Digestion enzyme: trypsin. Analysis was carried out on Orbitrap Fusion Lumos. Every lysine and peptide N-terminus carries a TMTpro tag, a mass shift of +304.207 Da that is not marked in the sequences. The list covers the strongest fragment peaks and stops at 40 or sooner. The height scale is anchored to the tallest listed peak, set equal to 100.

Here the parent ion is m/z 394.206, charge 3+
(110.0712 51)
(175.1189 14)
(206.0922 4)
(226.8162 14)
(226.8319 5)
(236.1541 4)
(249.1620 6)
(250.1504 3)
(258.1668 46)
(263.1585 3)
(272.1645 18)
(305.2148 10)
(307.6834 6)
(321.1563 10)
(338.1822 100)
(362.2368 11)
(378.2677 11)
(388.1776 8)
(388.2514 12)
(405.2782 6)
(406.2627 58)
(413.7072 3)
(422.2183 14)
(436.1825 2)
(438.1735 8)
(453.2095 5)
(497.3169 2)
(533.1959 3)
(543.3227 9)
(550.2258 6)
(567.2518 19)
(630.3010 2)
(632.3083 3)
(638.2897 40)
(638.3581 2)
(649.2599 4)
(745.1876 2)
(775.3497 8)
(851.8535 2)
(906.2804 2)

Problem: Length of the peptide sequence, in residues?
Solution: It has 7 residues.

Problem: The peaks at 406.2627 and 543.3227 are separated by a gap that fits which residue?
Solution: Subtraction gives 137.0600, which matches the residue mass of histidine (H) (137.0589).

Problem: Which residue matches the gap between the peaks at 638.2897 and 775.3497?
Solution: The gap is 137.0600, which matches histidine (H), residue mass 137.0589.

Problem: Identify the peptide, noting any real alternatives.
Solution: THANDYR
Posterior probability: 0.99

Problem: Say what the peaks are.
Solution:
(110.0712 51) [imm. H]
(175.1189 14) [y1]
(206.0922 4) [unassigned]
(226.8162 14) [unassigned]
(226.8319 5) [unassigned]
(236.1541 4) [unassigned]
(249.1620 6) [unassigned]
(250.1504 3) [unassigned]
(258.1668 46) [unassigned]
(263.1585 3) [b2-18^2+]
(272.1645 18) [b2^2+]
(305.2148 10) [tag ion]
(307.6834 6) [b3^2+]
(321.1563 10) [y2-17]
(338.1822 100) [y2]
(362.2368 11) [unassigned]
(378.2677 11) [a1]
(388.1776 8) [y6^2+]
(388.2514 12) [unassigned]
(405.2782 6) [unassigned]
(406.2627 58) [b1]
(413.7072 3) [b5-17^2+]
(422.2183 14) [b5^2+]
(436.1825 2) [y3-17]
(438.1735 8) [internal HAND]
(453.2095 5) [y3]
(497.3169 2) [unassigned]
(533.1959 3) [unassigned]
(543.3227 9) [b2]
(550.2258 6) [y4-17]
(567.2518 19) [y4]
(630.3010 2) [unassigned]
(632.3083 3) [unassigned]
(638.2897 40) [y5]
(638.3581 2) [unassigned]
(649.2599 4) [unassigned]
(745.1876 2) [unassigned]
(775.3497 8) [y6]
(851.8535 2) [unassigned]
(906.2804 2) [unassigned]

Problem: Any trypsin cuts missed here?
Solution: Missed sites: 0.